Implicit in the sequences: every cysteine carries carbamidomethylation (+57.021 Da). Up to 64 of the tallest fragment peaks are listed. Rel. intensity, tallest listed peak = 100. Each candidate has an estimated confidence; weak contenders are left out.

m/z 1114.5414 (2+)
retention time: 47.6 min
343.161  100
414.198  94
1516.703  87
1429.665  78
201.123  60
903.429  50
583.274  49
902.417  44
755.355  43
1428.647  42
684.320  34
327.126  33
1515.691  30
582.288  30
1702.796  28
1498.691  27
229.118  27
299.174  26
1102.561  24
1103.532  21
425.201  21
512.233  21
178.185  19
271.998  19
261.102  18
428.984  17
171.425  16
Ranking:
1) DINALSVSPNDSIFATASYDK	0.99
PTMs: none | Mass error: +1.7 ppm | Matched intensity: 53% | Backbone bonds with an ion: 11 of 20 | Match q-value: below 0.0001 | Protein: U3 small nucleolar RNA-associated protein 13 (UTP13, Q05946) | Residues: 493-513 | Precursor neutral mass: 2227.068 Da
Fragment ions:
343.161  100 (b3)
414.198  94 (b4)
1516.703  87 (?)
1429.665  78 (?)
201.123  60 (a2)
903.429  50 (?)
583.274  49 (y5)
902.417  44 (y8)
755.355  43 (y7)
1428.647  42 (y13)
684.320  34 (y6)
327.126  33 (?)
1515.691  30 (y14)
582.288  30 (?)
1702.796  28 (?)
1498.691  27 (?)
229.118  27 (b2)
299.174  26 (?)
1102.561  24 (?)
1103.532  21 (?)
425.201  21 (y3)
512.233  21 (y4)
178.185  19 (?)
271.998  19 (?)
261.102  18 (?)
428.984  17 (?)
171.425  16 (?)

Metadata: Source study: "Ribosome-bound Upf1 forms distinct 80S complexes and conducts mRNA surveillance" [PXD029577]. Sample origin: Saccharomyces cerevisiae. The study asks when and how the nonsense-mediated mRNA decay factors Upf1, Upf2 and Upf3 associate with ribosomes in yeast. FLAG-tagged wild-type and mutant Upf proteins were immunopurified with their bound ribosomes, and the input and immunopurified ribosome fractions were analysed by mass spectrometry. Biological triplicates of each strain were measured in technical triplicate. The sample: method: Orbitrap Fusion Lumos, C-terminal FLAG tag dataset. Peptides were generated by digestion with trypsin.